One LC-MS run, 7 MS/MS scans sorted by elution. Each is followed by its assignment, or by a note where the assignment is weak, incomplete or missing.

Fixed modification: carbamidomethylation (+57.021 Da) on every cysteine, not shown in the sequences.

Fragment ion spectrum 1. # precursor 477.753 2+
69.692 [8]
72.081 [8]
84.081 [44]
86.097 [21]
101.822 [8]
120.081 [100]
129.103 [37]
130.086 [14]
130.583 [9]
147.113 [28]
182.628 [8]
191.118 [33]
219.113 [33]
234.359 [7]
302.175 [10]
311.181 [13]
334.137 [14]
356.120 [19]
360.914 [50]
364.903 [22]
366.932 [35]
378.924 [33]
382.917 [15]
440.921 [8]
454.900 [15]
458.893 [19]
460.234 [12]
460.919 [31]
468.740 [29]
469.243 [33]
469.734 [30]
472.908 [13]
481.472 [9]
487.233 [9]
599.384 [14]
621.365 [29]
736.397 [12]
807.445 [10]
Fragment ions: nothing assigned
Possible sequences: none found

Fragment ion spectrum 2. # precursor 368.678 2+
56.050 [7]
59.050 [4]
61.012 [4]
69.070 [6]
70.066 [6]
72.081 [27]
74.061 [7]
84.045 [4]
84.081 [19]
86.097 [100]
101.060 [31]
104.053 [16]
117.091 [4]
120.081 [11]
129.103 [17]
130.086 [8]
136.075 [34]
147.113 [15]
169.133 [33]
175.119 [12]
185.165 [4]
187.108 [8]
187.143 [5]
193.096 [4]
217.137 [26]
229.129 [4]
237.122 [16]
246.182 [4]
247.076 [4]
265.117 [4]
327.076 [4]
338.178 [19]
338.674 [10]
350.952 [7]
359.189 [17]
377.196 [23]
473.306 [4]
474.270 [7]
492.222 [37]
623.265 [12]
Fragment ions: nothing assigned
Possible sequences: no confident match

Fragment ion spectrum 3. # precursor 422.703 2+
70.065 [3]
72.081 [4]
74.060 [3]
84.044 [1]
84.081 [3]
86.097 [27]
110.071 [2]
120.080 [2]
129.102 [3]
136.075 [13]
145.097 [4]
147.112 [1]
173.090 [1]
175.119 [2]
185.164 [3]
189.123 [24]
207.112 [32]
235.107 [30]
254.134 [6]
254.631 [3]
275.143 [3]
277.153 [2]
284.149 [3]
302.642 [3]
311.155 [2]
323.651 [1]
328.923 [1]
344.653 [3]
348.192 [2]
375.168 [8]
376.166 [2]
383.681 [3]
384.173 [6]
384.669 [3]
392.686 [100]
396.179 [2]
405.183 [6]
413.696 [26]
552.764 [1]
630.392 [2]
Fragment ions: 147.11 is y1 +K, 344.65 is y6^2, 375.17 is b4, 129.10 is a2, 413.70 is p-H2O^2, 72.08 is immonium V, 84.08 is immonium K-NH3, 110.07 is immonium H
Possible sequences: {"VGSMDAHK": "speculative, 35%"}

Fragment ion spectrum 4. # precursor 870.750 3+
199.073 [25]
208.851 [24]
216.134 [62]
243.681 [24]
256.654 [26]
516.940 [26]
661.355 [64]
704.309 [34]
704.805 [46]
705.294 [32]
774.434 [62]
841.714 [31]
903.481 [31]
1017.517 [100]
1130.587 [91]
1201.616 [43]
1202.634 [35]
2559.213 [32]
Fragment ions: nothing assigned
Possible sequences: unknown

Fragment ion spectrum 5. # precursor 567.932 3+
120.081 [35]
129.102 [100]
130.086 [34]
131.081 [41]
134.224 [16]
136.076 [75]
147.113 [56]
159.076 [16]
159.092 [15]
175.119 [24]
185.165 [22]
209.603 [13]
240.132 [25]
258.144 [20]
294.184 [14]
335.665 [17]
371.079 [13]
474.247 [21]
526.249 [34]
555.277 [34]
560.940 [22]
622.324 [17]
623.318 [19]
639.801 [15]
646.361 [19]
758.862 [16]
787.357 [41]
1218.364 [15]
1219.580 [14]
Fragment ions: nothing assigned
Possible sequences: no reliable match

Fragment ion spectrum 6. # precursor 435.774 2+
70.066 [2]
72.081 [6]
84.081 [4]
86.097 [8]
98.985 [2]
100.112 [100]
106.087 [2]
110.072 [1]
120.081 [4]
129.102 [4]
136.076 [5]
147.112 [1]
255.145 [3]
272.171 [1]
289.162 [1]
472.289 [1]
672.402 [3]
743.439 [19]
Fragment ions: 147.11 is y1 +K, 129.10 is y1-H2O, 70.07 is immonium P, 72.08 is immonium V, 84.08 is immonium K-NH3, 86.10 is immonium L/I
Possible sequences: {"KGITPQVK": "speculative, 30%"}

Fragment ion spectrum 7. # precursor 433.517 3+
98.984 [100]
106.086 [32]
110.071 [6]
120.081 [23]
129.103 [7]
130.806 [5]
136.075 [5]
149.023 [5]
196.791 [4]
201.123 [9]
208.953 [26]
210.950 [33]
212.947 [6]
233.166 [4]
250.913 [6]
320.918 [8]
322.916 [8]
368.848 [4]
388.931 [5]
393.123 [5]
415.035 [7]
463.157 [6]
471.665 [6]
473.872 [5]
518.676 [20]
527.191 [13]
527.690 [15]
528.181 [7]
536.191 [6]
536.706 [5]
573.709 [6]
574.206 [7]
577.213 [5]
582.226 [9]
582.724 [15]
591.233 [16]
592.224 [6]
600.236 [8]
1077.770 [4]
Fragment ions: nothing assigned
Possible sequences: unknown

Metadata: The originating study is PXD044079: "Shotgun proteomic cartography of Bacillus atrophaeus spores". The sample originates from Bacillus atrophaeus ATCC 9372. Sample details: strain: ATCC 9372; material: spores; extract: SDS-PAGE single band, trypsin digest. The digesting enzyme was trypsin. Instrument = Q Exactive HF.